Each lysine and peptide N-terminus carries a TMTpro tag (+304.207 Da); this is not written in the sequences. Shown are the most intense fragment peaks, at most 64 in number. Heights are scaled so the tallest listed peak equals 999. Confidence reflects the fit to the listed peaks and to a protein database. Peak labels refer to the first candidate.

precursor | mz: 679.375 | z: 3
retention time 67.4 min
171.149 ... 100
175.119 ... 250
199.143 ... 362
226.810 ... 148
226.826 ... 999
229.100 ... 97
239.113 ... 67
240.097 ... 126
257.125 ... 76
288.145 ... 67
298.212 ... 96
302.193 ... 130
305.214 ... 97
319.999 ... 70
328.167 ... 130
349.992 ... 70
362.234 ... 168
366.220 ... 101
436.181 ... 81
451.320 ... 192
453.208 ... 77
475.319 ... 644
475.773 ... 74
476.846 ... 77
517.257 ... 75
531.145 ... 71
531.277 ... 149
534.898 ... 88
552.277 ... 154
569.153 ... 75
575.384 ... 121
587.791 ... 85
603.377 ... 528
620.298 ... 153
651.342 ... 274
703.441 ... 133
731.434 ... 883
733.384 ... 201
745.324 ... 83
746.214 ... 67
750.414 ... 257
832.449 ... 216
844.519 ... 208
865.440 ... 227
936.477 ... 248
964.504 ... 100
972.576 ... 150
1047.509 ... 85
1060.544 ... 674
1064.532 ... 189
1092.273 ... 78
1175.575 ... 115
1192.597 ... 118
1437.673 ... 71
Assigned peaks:
mz,ion
731.434,b4
475.319,b2
603.377,b3
199.143,int VV
651.342,y5
750.414,y6
175.119,y1
936.477,y8
865.440,y7
844.519,b5
733.384,y6-17
1064.532,y9
362.234,b1
552.277,y4
972.576,b6
703.441,a4
575.384,a3
1192.597,y10
1175.575,y10-17
171.149,int VV-28
305.214,intact tag
298.212,int VVV
587.791,y10-18^2
1047.509,y9-17
436.181,y3-17
453.208,y3
257.125,int QQ
What it could be: {"GLQQIQQADVVVYDR": 0.99}
PTMs: only the fixed ones; Chemical formula: C83[13C]7H147N23[15N]2O28; Backbone bonds with an ion: 13 of 14

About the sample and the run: The enzyme used for digestion was trypsin. The spectra were recorded on Orbitrap Fusion Lumos.